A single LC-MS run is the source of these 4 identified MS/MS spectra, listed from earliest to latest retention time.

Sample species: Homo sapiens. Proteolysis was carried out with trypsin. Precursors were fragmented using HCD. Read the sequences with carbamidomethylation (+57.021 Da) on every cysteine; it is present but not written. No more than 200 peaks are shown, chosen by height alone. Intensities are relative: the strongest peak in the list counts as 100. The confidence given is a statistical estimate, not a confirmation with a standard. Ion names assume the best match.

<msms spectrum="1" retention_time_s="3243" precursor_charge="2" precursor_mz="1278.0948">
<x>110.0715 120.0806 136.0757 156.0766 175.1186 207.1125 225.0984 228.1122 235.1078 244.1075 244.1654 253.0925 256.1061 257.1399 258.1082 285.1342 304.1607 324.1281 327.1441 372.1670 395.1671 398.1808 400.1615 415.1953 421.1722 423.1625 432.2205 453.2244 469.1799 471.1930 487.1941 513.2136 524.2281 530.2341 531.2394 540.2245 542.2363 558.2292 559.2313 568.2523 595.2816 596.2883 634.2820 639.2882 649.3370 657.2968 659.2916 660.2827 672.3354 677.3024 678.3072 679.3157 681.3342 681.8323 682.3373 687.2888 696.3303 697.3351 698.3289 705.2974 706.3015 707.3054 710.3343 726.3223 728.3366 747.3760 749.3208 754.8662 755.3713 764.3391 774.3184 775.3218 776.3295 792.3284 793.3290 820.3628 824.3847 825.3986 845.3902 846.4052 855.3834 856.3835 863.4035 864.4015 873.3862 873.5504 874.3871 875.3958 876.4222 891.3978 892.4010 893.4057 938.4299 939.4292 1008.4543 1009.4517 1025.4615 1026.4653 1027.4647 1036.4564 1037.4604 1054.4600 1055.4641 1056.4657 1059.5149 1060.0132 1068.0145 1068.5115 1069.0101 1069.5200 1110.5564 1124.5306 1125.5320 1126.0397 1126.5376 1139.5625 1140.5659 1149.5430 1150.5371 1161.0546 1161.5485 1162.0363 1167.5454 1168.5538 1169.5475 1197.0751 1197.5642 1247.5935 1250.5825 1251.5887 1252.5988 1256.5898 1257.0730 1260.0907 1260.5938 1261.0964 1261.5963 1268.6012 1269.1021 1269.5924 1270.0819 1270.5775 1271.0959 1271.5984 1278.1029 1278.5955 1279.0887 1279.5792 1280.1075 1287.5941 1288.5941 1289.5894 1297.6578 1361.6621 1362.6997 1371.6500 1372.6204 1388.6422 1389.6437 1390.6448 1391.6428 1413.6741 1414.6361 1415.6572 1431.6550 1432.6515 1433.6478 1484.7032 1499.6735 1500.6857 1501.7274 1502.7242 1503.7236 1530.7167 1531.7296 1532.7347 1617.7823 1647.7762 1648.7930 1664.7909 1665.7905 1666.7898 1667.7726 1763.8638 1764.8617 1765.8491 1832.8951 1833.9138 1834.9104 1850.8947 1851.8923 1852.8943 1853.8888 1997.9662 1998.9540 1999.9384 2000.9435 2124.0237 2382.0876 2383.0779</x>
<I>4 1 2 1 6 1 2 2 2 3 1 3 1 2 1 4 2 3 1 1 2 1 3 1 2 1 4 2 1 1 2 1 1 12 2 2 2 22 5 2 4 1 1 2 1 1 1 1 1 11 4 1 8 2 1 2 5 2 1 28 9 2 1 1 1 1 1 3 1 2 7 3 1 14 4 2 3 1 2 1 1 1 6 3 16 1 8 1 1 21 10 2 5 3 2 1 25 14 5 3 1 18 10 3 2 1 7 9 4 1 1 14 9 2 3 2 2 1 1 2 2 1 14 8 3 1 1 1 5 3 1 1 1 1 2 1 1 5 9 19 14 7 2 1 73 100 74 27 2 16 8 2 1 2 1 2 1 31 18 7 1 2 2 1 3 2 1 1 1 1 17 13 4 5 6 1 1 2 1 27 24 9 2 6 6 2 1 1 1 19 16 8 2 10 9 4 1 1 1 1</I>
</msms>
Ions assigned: y1+ 175.1186 | y2+ 304.1607 | y3+ 432.2205 | y4+ 595.2816 | y5+ 696.3303 | y6+ 824.3847 | y7+ 938.4299 | y8+ 1025.4615 | y9+ 1124.5306 | y10+ 1287.5941 | y11+ 1388.6422 | y12+ 1501.7274 | y13+ 1664.7909 | y14+ 1763.8638 | y15+ 1850.8947 | y16+ 1997.9662 | y17++ 1068.0145 | b2+ 235.1078 | b4+ 421.1722 | b5+ 558.2292 | b6+ 705.2974 | b7+ 792.3284 | b8+ 891.3978 | b9+ 1054.4600 | b10+ 1167.5454 | b11+ 1268.6012 | b12+ 1431.6550 | b13+ 1530.7167 | y3-NH3+ 415.1953 | y12-NH3+ 1484.7032 | y13-NH3+ 1647.7762 | b5-H2O+ 540.2245 | b6-H2O+ 687.2888 | b7-H2O+ 774.3184 | b8-H2O+ 873.3862 | b9-H2O+ 1036.4564 | b10-H2O+ 1149.5430 | b11-H2O+ 1250.5825 | a2+ 207.1125 | a5+ 530.2341 | a6+ 677.3024 | a7+ 764.3391 | a8+ 863.4035 | a9+ 1026.4653 | a13+ 1502.7242 | internal-DH-CO 225.0984 | internal-DH 253.0925 | internal-HF-CO 257.1399 | internal-QE 258.1082 | internal-HF 285.1342 | internal-ADH 324.1281 | internal-HFS 372.1670 | internal-AADH 395.1671 | internal-DHF 400.1615 | internal-DHFS 487.1941 | Imm-H 110.0715 | Imm-F 120.0806 | Imm-Y 136.0757 | a5+ M+1 531.2394 | b5+ M+1 559.2313 | y4+ M+1 596.2883 | a6+ M+1 678.3072 | a6+ M+2 679.3157 | y5+ M+1 697.3351 | b6+ M+1 706.3015 | b6+ M+2 707.3054 | b7-H2O+ M+1 775.3218 | b7-H2O+ M+2 776.3295 | b7+ M+1 793.3290 | a8+ M+1 864.4015 | b8-H2O+ M+1 874.3871 | b8-H2O+ M+2 875.3958 | b8+ M+1 892.4010 | b8+ M+2 893.4057 | y7+ M+1 939.4292 | a9+ M+1 1027.4647 | b9-H2O+ M+1 1037.4604 | b9+ M+1 1055.4641 | b9+ M+2 1056.4657 | y17++ M+1 1068.5115 | y17++ M+2 1069.0101 | y17++ M+3 1069.5200 | y9+ M+1 1125.5320 | y9+ M+2 1126.5376 | b10+ M+1 1168.5538 | b10+ M+2 1169.5475 | b11-H2O+ M+1 1251.5887 | b11-H2O+ M+2 1252.5988 | y10+ M+1 1288.5941 | y10+ M+2 1289.5894 | y11+ M+1 1389.6437 | y11+ M+2 1390.6448 | y11+ M+3 1391.6428 | b12+ M+1 1432.6515 | b12+ M+2 1433.6478 | a13+ M+1 1503.7236 | b13+ M+1 1531.7296 | b13+ M+2 1532.7347 | y13-NH3+ M+1 1648.7930 | y13+ M+1 1665.7905 | y13+ M+2 1666.7898 | y14+ M+1 1764.8617 | y15+ M+1 1851.8923 | y15+ M+2 1852.8943 | y15+ M+3 1853.8888 | y16+ M+1 1998.9540
Peptide: YAADHFSVYITYVSNQTYQER
Assignment confidence: 99%
Chemical formula: C116H163N29O37 | Monoisotopic mass: 2554.1765 Da | Matched intensity: 62%

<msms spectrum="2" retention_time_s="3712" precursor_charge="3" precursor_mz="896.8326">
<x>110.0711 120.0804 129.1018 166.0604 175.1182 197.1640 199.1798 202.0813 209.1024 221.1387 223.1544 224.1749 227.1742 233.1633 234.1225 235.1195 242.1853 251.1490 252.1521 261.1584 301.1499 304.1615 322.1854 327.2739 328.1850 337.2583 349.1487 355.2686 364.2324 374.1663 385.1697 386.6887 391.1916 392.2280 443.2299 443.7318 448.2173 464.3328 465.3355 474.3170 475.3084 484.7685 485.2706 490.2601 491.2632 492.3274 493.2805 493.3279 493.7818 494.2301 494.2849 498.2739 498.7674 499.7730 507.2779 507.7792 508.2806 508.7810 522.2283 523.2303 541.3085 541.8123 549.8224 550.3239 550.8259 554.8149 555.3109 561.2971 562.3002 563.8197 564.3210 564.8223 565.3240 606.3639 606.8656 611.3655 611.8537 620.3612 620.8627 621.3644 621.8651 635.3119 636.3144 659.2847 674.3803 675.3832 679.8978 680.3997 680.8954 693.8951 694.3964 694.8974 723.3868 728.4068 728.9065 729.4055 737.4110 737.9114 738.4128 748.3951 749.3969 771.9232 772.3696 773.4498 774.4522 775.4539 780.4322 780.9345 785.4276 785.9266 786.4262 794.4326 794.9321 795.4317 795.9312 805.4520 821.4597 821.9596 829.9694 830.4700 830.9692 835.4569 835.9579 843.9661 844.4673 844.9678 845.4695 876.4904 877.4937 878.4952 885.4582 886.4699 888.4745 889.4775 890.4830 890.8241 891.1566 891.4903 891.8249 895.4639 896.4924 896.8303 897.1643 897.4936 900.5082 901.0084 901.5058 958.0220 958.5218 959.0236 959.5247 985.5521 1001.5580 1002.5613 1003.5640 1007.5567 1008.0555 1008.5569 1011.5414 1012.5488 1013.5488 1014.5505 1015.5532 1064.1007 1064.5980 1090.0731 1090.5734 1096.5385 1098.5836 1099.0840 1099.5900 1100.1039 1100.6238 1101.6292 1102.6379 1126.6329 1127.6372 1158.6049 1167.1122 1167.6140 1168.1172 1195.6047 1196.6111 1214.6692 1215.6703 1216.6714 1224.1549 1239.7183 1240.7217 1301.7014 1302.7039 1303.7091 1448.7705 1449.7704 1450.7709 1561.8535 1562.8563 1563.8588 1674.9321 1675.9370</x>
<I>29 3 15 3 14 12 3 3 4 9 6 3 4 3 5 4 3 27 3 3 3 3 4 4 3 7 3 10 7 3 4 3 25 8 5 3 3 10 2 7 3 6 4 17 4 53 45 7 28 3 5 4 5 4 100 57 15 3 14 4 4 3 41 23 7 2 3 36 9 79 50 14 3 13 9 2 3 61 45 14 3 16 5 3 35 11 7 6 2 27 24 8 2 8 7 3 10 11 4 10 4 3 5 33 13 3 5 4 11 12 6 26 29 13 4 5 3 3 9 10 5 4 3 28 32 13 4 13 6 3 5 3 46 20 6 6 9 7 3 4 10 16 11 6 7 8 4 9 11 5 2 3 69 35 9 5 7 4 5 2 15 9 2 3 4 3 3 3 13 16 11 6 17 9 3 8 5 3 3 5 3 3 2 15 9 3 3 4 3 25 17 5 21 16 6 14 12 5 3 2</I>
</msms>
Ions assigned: y1+ 175.1182 | y2+ 304.1615 | y3+ 391.1916 | y4+ 490.2601 | y5+ 561.2971 | y6+ 674.3803 | y7+ 773.4498 | y8+ 888.4745 | y9+ 1001.5580 | y10+ 1100.6238 | y11+ 1214.6692 | y12+ 1301.7014 | y13+ 1448.7705 | y14+ 1561.8535 | y15+ 1674.9321 | y20++ 1098.5836 | y21++ 1167.1122 | b2+ 242.1853 | b3+ 355.2686 | b4+ 492.3274 | b7+ 805.4520 | b8+ 876.4904 | b9+ 1013.5488 | b9++ 507.2779 | b10+ 1126.6329 | b10++ 563.8197 | b11+ 1239.7183 | b11++ 620.3612 | b12++ 693.8951 | b13++ 737.4110 | b14++ 794.4326 | b15++ 843.9661 | b16++ 900.5082 | b17++ 958.0220 | b18++ 1007.5567 | b19++ 1064.1007 | y3-NH3+ 374.1663 | y20-NH3++ 1090.0731 | y21-NH3++ 1158.6049 | b2-H2O+ 224.1749 | b3-H2O+ 337.2583 | b4-H2O+ 474.3170 | b9-H2O++ 498.2739 | b9-NH3++ 498.7674 | b10-H2O++ 554.8149 | b10-NH3++ 555.3109 | b11-NH3++ 611.8537 | b13-H2O++ 728.4068 | b14-H2O++ 785.4276 | b14-NH3++ 785.9266 | b15-NH3++ 835.4569 | a3+ 327.2739 | a4+ 464.3328 | a9+ 985.5521 | precursor+++ 896.4924 | internal-IL-CO 199.1798 | internal-SN 202.0813 | internal-AH 209.1024 | internal-LH-CO 223.1544 | internal-IL 227.1742 | internal-LF-CO 233.1633 | internal-HP 235.1195 | internal-LH 251.1490 | internal-LF 261.1584 | internal-SNV 301.1499 | internal-AHI 322.1854 | internal-VLD 328.1850 | internal-FSN 349.1487 | internal-ILH 364.2324 | internal-PSEA 385.1697 | internal-FSNV 448.2173 | internal-PSEAH 522.2283 | internal-PSEAHI 635.3119 | Imm-H 110.0711 | Imm-F 120.0804 | internal-LH M+1 252.1521 | a4+ M+1 465.3355 | y4+ M+1 491.2632 | b4+ M+1 493.3279 | b9++ M+1 507.7792 | b9++ M+2 508.2806 | b9++ M+3 508.7810 | internal-PSEAH M+1 523.2303 | y5+ M+1 562.3002 | b10++ M+1 564.3210 | b10++ M+2 564.8223 | b10++ M+3 565.3240 | b11++ M+1 620.8627 | b11++ M+2 621.3644 | b11++ M+3 621.8651 | internal-PSEAHI M+1 636.3144 | y6+ M+1 675.3832 | b12++ M+1 694.3964 | b12++ M+2 694.8974 | b13-H2O++ M+1 728.9065 | b13-H2O++ M+2 729.4055 | b13++ M+1 737.9114 | b13++ M+2 738.4128 | y7+ M+1 774.4522 | y7+ M+2 775.4539 | b14-NH3++ M+1 786.4262 | b14++ M+1 794.9321 | b14++ M+2 795.4317 | b14++ M+3 795.9312 | b15-NH3++ M+1 835.9579 | b15++ M+1 844.4673 | b15++ M+2 844.9678 | b15++ M+3 845.4695 | b8+ M+1 877.4937 | b8+ M+2 878.4952 | y8+ M+1 889.4775 | y8+ M+2 890.4830 | precursor+++ M+1 896.8303 | precursor+++ M+2 897.1643 | precursor+++ M+3 897.4936 | b16++ M+1 901.0084 | b16++ M+2 901.5058 | b17++ M+1 958.5218 | b17++ M+2 959.0236 | b17++ M+3 959.5247 | y9+ M+1 1002.5613 | y9+ M+2 1003.5640 | b18++ M+1 1008.0555 | b18++ M+2 1008.5569 | b9+ M+1 1014.5505 | b9+ M+2 1015.5532 | b19++ M+1 1064.5980 | y20-NH3++ M+1 1090.5734 | y20++ M+1 1099.0840 | y20++ M+2 1099.5900 | y10+ M+1 1101.6292 | y10+ M+2 1102.6379 | b10+ M+1 1127.6372 | y21++ M+1 1167.6140 | y21++ M+2 1168.1172 | y11+ M+1 1215.6703 | y11+ M+2 1216.6714 | b11+ M+1 1240.7217 | y12+ M+1 1302.7039 | y12+ M+2 1303.7091 | y13+ M+1 1449.7704 | y13+ M+2 1450.7709 | y14+ M+1 1562.8563 | y14+ M+2 1563.8588 | y15+ M+1 1675.9370
Peptide: KILHPSEAHILFSNVLDVLAVSER isolated at M+1
Assignment confidence: 90%
Chemical formula: C122H199N33O35 | Monoisotopic mass: 2686.4806 Da | Matched intensity: 82%

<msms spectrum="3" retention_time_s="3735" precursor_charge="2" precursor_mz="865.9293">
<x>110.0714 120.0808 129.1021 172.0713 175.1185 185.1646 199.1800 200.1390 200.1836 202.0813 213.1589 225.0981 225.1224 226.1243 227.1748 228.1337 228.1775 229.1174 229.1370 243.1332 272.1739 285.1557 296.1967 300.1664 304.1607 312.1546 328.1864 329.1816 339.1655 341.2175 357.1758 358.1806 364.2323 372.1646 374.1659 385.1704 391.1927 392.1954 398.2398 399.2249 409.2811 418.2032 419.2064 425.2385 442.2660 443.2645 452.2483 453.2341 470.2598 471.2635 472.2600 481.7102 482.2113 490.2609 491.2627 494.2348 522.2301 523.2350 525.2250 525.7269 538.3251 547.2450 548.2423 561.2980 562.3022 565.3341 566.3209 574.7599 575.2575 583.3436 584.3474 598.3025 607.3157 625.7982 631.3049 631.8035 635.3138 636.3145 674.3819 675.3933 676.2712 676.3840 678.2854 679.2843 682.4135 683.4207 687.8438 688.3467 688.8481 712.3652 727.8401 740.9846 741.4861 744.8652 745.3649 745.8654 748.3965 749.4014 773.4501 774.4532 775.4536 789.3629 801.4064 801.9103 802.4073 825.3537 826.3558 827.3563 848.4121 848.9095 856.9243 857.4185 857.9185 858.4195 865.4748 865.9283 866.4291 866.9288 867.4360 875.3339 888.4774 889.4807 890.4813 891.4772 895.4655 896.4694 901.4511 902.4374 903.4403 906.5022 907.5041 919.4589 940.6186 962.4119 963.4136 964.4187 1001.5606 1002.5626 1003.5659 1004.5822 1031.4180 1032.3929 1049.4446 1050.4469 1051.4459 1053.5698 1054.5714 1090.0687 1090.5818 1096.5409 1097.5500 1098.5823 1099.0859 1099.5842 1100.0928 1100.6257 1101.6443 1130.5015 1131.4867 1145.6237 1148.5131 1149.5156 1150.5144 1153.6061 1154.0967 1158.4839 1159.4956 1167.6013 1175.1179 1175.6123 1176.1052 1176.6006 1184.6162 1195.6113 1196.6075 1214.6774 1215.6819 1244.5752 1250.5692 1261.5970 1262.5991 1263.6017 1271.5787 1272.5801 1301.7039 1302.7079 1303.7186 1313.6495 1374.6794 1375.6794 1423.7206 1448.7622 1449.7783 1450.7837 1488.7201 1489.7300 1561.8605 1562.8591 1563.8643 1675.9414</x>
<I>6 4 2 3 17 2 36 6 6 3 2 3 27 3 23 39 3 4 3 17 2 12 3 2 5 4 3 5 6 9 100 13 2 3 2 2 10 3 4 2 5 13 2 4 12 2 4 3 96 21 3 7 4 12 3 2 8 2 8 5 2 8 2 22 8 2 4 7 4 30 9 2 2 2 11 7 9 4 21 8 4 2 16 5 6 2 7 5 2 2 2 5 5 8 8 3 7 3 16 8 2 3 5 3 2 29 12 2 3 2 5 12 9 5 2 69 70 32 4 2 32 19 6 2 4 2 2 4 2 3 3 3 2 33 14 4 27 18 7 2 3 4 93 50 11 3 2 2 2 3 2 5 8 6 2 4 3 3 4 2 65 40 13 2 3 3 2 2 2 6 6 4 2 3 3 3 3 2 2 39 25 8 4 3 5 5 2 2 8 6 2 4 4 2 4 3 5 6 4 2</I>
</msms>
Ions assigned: y1+ 175.1185 | y2+ 304.1607 | y3+ 418.2032 | y4+ 547.2450 | y5+ 678.2854 | y6+ 825.3537 | y7+ 962.4119 | y7++ 481.7102 | y8+ 1049.4446 | y8++ 525.2250 | y9+ 1148.5131 | y9++ 574.7599 | y10+ 1261.5970 | y10++ 631.3049 | y11+ 1374.6794 | y11++ 687.8438 | y12+ 1488.7201 | y12++ 744.8652 | y13++ 801.4064 | b2+ 243.1332 | b3+ 357.1758 | b4+ 470.2598 | b5+ 583.3436 | b6+ 682.4135 | b8+ 906.5022 | b9+ 1053.5698 | b10+ 1184.6162 | b11+ 1313.6495 | y9-H2O+ 1130.5015 | y9-NH3+ 1131.4867 | y10-NH3+ 1244.5752 | b2-H2O+ 225.1224 | b3-H2O+ 339.1655 | b4-H2O+ 452.2483 | b4-NH3+ 453.2341 | b5-H2O+ 565.3341 | b5-NH3+ 566.3209 | a3+ 329.1816 | a4+ 442.2660 | precursor-H2O++ 856.9243 | precursor-NH3++ 857.4185 | precursor++ 865.9283 | internal-LV-CO 185.1646 | internal-LL-CO 199.1800 | internal-LN-CO 200.1390 | internal-LV 213.1589 | internal-SH 225.0981 | internal-LL 227.1748 | internal-LN 228.1337 | internal-LNL 341.2175 | internal-SHF 372.1646 | Imm-H 110.0714 | Imm-F 120.0808 | internal-LL-CO M+1 200.1836 | b2-H2O+ M+1 226.1243 | internal-LL M+1 228.1775 | internal-LN M+1 229.1370 | b3+ M+1 358.1806 | y3+ M+1 419.2064 | b4+ M+1 471.2635 | y7++ M+1 482.2113 | y8++ M+1 525.7269 | y9++ M+1 575.2575 | b5+ M+1 584.3474 | y10++ M+1 631.8035 | y5+ M+1 679.2843 | b6+ M+1 683.4207 | y11++ M+1 688.3467 | y11++ M+2 688.8481 | y12++ M+1 745.3649 | y12++ M+2 745.8654 | y13++ M+1 801.9103 | y13++ M+2 802.4073 | y6+ M+1 826.3558 | y6+ M+2 827.3563 | precursor-NH3++ M+1 857.9185 | precursor-NH3++ M+2 858.4195 | precursor++ M+1 866.4291 | precursor++ M+2 866.9288 | precursor++ M+3 867.4360 | b8+ M+1 907.5041 | y7+ M+1 963.4136 | y7+ M+2 964.4187 | y8+ M+1 1050.4469 | y8+ M+2 1051.4459 | b9+ M+1 1054.5714 | y9+ M+1 1149.5156 | y9+ M+2 1150.5144 | y10+ M+1 1262.5991 | y10+ M+2 1263.6017 | y11+ M+1 1375.6794 | y12+ M+1 1489.7300
Peptide: [Acetyl]-SLNLLVSHFMENER
Assignment confidence: 99%
Chemical formula: C75H119N21O24S | Monoisotopic mass: 1729.8458 Da | Matched intensity: 72%

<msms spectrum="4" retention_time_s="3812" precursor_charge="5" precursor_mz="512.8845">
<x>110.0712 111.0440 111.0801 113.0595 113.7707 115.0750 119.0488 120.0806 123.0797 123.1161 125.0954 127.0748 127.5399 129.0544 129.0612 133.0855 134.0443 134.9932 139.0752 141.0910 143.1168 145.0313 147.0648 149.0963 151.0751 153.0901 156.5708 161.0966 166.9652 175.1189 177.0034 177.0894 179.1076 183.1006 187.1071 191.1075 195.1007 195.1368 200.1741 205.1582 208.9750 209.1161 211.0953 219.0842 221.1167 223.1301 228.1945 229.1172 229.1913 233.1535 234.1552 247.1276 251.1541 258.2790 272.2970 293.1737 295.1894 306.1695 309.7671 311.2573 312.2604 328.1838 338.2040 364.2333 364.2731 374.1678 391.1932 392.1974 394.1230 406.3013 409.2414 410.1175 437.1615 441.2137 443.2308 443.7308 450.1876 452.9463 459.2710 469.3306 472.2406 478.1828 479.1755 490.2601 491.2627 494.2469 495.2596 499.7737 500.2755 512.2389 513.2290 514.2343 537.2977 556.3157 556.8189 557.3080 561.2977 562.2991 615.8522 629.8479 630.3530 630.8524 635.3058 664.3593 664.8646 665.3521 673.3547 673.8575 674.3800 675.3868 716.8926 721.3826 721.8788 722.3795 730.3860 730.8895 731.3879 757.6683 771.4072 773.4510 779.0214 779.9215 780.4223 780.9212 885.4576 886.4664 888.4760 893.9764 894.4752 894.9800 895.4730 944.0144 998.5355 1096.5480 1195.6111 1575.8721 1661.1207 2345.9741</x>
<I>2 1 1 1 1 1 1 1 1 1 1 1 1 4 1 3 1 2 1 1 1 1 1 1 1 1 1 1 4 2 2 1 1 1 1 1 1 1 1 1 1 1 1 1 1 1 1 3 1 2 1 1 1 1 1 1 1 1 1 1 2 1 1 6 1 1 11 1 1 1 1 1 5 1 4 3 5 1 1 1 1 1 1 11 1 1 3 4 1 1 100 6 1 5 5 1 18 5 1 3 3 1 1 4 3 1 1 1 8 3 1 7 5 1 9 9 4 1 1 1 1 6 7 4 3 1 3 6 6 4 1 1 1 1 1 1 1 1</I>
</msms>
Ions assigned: y1+ 175.1189 | y3+ 391.1932 | y4+ 490.2601 | y5+ 561.2977 | y6+ 674.3800 | y7+ 773.4510 | y8+ 888.4760 | b3+ 364.2333 | b8+ 885.4576 | b8++ 443.2308 | b9+ 998.5355 | b9++ 499.7737 | b10++ 556.3157 | b11++ 629.8479 | b13++ 730.3860 | b14++ 779.9215 | b16++ 893.9764 | y3-NH3+ 374.1678 | b12-H2O++ 664.3593 | b13-H2O++ 721.3826 | b14-NH3++ 771.4072 | internal-VS 187.1071 | internal-LD 229.1172 | internal-VLD 328.1838 | Imm-H 110.0712 | Imm-F 120.0806 | y3+ M+1 392.1974 | b8++ M+1 443.7308 | y4+ M+1 491.2627 | b9++ M+1 500.2755 | b10++ M+1 556.8189 | y5+ M+1 562.2991 | b11++ M+1 630.3530 | b11++ M+2 630.8524 | b12-H2O++ M+1 664.8646 | y6+ M+1 675.3868 | b13-H2O++ M+1 721.8788 | b13-H2O++ M+2 722.3795 | b13++ M+1 730.8895 | b13++ M+2 731.3879 | b14++ M+1 780.4223 | b14++ M+2 780.9212 | b8+ M+1 886.4664 | b16++ M+1 894.4752 | b16++ M+2 894.9800
Peptide: ILHPSEAHILFSNVLDVLAVSER isolated at M+1
Assignment confidence: 90%
Chemical formula: C116H187N31O34 | Monoisotopic mass: 2558.3857 Da | Matched intensity: 48%